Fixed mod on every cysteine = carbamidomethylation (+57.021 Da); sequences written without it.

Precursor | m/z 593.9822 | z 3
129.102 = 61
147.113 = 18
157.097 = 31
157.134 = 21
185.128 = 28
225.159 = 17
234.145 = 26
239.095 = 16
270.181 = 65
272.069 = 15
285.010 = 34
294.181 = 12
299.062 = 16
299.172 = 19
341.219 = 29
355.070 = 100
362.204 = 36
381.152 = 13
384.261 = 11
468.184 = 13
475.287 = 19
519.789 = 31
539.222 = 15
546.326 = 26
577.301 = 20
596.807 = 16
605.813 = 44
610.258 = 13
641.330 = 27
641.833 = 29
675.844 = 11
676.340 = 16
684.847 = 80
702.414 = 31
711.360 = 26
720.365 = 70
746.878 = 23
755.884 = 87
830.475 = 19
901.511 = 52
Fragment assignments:
755.884	y(17)^2
684.847	y(15)^2
720.365	y(16)^2
270.181	b(3)
129.102	a(2)
901.511	y(10)
605.813	y(13)^2
362.204	y(4)
702.414	y(8)
519.789	y(11)^2
157.097	b(2)
341.219	b(4)
641.833	y(14)^2 isotope
185.128	internal IA
641.330	y(14)^2
546.326	y(6)
711.360	y(16)-18^2
234.145	y(2)
746.878	y(17)-18^2
157.134	internal IA-28
577.301	y(12)^2
475.287	y(5)
830.475	y(9)
147.113	y(1)
676.340	y(15)-17^2
596.807	y(13)-18^2
381.152	internal AGN(deam)H
675.844	y(15)-18^2
Peptide candidates:
#1 GVIAASAGN(deam)HAQGVALGASK | high, 98%
PTMs: deamidation on N9
Chemical formula: C75H126N24O26
Calculated monoisotopic mass: 1778.9275 Da
Precursor mass error: -1.5 ppm
Precursor neutral mass: 1778.925 Da
Stretches of unproven order: G1-V2, G13-V14, G17-A18

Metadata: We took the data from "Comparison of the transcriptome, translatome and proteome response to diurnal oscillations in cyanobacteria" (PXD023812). Sample species: Synechocystis sp. PCC 6803 substr. GT-I. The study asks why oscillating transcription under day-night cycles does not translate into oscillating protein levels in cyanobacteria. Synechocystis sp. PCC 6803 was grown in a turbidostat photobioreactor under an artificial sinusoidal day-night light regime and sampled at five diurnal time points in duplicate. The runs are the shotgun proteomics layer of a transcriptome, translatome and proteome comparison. Recorded for this sample: strain: PCC 6803 substrain GT-I; material: cells; medium: BG-11; setting: turbidostat photobioreactor, artificial day-night light regime, 7% CO2. The protein sample was treated with trypsin for digestion. The fragmentation method was HCD, and the measurements were made on Q Exactive HF.